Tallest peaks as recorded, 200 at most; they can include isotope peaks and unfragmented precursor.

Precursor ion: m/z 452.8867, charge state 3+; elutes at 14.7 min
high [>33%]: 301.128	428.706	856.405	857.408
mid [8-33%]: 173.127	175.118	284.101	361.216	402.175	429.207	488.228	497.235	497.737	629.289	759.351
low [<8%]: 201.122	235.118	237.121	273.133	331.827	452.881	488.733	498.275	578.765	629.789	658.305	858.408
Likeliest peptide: VTYHPTC(cam)HSVR - confident
Mods: carbamidomethylation on C7
Chemical formula: C58H89N19O17S
Calculated mass: 1355.6405 Da
Mass error: -1.6 ppm
Backbone bonds with an ion: 9 of 10
Residues the ladder does not order: S9-V10
Peak identities:
m/z 173.127: a2
m/z 175.118: y1
m/z 201.122: b2
m/z 235.118: internal-HP
m/z 273.133: internal-YH-CO
m/z 301.128: internal-YH
m/z 331.827: y8+++
m/z 361.216: y3
m/z 402.175: internal-TYH
m/z 428.706: y7++
m/z 429.207: y7++ iso1
m/z 452.881: prec+++
m/z 488.228: y8-H2O++
m/z 488.733: y8-H2O++ iso1
m/z 497.235: y8++
m/z 497.737: y8++ iso1
m/z 498.275: y4
m/z 578.765: y9++
m/z 629.289: y10++
m/z 629.789: y10++ iso1
m/z 658.305: y5
m/z 759.351: y6
m/z 856.405: y7
m/z 857.408: y7 iso1
m/z 858.408: y7 iso2

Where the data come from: Shotgun palaeoproteomics of ancient human dental calculus from Mongol-era elite individuals in permafrost burials was used to detect dietary proteins, especially milk proteins from yak, horse, cattle and sheep/goat. Calculus from 11 adult individuals was analysed, one run per individual, with no experimental groups. Recorded for this sample: organism: Homo sapiens; material: dental calculus (archaeological); extract: SP3 protein extraction, trypsin digest. Digestion: trypsin.